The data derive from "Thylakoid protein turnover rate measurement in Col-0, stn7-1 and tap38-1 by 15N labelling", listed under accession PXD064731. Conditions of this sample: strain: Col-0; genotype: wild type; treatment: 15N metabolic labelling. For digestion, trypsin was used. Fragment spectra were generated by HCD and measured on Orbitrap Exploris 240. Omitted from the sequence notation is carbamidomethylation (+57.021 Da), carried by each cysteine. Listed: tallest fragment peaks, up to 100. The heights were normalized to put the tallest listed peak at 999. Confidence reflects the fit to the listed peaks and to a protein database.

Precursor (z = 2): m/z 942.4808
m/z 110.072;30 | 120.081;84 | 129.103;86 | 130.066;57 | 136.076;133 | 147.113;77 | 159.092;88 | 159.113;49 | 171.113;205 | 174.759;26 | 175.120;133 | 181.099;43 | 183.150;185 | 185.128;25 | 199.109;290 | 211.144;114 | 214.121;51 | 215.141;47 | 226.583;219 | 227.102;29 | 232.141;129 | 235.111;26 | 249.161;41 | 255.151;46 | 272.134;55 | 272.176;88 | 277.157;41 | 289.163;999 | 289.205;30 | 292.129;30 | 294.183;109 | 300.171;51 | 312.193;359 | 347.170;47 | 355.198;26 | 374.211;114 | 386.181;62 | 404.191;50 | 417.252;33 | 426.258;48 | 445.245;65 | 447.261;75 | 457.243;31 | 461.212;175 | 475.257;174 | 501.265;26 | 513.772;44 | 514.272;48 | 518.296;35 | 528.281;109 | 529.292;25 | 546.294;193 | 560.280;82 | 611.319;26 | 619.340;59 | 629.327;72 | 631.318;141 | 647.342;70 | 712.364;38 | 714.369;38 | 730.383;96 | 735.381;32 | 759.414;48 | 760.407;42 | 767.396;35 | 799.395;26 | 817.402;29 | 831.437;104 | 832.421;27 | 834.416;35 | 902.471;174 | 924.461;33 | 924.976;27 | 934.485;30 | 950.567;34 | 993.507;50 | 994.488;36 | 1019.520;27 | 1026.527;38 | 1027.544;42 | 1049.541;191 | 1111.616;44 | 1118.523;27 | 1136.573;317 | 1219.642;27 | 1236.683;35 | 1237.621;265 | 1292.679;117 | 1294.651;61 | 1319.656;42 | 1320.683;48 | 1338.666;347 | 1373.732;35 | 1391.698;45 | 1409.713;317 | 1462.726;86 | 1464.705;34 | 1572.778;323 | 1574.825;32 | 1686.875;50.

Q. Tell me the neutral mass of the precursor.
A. Take the m/z, subtract 1.00728, multiply what remains by 2, and you get 1882.947 Da.

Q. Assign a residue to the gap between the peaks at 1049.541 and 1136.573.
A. The gap comes to 87.032. The residue that fits is serine (S), residue mass 87.032.

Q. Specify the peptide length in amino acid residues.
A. Residues: 18.

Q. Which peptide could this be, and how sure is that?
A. TPIYATTSFATVAVGN(+0.98)NR
Certainty: 98%

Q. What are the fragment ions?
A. y1 +R 175.12; y2 +N 289.16; y3 +N(+0.98) 404.19; y4 +G 461.21; y5 +V 560.28; y6 +A 631.32; y7 +V 730.38; y8 +T 831.44; y9 +A 902.47; y10 +F 1049.54; y11 +S 1136.57; y12 +T 1237.62; y13 +T 1338.67; y14 +A 1409.71; y15 +Y 1572.78; b2 +TP 199.11; b3 +I 312.19; b4 +Y 475.26; b5 +A 546.29; b6 +T 647.34; y2-NH3 272.13; y3-H2O 386.18; y14-H2O 1391.70; b2-H2O 181.10; b3-H2O 294.18; b4-H2O 457.24; b5-H2O 528.28; b6-H2O 629.33; a2 171.11; a4 447.26; a5 518.30; internal PI-CO 183.15; internal PI 211.14; internal YA 235.11; internal IY-CO 249.16; internal IY 277.16; internal PIY 374.21; internal PIYA 445.25; immonium F 120.08; immonium Y 136.08